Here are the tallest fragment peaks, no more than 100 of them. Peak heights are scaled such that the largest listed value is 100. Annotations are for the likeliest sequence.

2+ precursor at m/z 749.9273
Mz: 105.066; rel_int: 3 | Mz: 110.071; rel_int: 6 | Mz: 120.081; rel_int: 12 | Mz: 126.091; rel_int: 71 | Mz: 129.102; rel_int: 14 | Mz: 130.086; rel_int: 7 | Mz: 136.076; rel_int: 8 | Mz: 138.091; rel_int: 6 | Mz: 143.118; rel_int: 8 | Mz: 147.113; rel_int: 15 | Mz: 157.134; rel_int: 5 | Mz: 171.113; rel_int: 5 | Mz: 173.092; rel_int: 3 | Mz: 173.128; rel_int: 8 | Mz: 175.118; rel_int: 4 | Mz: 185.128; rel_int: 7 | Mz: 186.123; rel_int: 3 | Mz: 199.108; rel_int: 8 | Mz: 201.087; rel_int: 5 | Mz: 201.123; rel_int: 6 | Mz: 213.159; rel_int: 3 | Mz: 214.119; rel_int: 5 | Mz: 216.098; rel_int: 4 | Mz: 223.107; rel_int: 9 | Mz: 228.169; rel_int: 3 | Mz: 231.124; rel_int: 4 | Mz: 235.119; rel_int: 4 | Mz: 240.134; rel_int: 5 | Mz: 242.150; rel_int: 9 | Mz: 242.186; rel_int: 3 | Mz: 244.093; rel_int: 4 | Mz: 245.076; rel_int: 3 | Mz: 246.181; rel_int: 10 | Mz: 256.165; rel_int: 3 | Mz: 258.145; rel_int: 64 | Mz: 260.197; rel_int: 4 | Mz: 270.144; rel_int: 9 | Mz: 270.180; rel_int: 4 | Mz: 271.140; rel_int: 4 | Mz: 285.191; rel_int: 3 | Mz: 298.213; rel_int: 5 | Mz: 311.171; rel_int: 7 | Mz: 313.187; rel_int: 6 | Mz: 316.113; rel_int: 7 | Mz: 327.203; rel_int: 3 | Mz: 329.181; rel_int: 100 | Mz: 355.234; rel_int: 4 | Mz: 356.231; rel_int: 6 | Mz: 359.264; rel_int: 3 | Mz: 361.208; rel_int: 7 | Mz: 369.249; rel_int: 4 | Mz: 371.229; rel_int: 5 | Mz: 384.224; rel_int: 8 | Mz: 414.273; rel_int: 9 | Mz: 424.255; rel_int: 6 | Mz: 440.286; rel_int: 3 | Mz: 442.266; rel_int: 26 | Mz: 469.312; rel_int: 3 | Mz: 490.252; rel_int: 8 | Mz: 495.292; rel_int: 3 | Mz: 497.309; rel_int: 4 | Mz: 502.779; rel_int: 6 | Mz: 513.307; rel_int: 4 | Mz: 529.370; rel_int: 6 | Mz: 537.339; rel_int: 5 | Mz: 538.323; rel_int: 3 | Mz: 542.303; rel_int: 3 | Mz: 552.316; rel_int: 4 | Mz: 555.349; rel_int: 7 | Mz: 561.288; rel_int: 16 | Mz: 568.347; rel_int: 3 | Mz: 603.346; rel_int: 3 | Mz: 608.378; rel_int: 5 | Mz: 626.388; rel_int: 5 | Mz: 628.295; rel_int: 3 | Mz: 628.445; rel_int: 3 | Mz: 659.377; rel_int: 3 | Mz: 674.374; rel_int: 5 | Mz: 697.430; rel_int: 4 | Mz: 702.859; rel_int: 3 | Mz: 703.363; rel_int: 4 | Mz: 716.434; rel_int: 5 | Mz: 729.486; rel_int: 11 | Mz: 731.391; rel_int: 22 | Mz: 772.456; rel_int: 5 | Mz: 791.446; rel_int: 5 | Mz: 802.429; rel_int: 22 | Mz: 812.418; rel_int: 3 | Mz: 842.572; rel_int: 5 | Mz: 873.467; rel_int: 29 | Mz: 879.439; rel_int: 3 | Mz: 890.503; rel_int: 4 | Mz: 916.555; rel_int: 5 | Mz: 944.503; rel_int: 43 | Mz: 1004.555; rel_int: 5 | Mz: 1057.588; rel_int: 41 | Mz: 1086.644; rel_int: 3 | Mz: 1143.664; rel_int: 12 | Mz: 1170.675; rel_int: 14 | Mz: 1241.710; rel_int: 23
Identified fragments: y1 +K = 147.11, y2 +V = 246.18, y3 +D = 361.21, y4 +E = 490.25, y5 +A = 561.29, y6 +I = 674.37, y7 +G = 731.39, y8 +A = 802.43, y9 +A = 873.47, y10 +A = 944.50, y11 +L = 1057.59, y12 +I = 1170.68, y13 +A = 1241.71, b2 +SK[Acetyl] = 258.15, b3 +A = 329.18, b4 +I = 442.27, b5 +L = 555.35, b6 +A = 626.39, b7 +A = 697.43, y1-H2O = 129.10, y1-NH3 = 130.09, y2-H2O = 228.17, b2-H2O = 240.13, b3-H2O = 311.17, b4-H2O = 424.26, b5-H2O = 537.34, b5-NH3 = 538.32, b6-H2O = 608.38, a4 = 414.27, internal-AI-CO = 157.13, internal-GI = 171.11, internal-AE-CO = 173.09, internal-AI = 185.13, internal-AE = 201.09, internal-AAA = 214.12, internal-K[Acetyl]A = 242.15, internal-ED = 245.08, internal-LAA = 256.17, internal-AAAG = 271.14, internal-AIL = 298.21, internal-AAGI = 313.19, internal-AED = 316.11, internal-LAAA = 327.20, internal-K[Acetyl]AI = 355.23, internal-AILA = 369.25, immonium K(ac)-NH3 = 126.09, immonium K(ac) = 143.12
Assignment: SK[Acetyl]AILAAAGIAEDVK (high)
Molecular formula: C66H115N17O22; Explained intensity: 73%; Bonds covered: 13 of 14; Neutral mass: 1497.840 Da

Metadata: Sample details: method: data-dependent acquisition. The protease used was trypsin. Note that fragmentation was by HCD.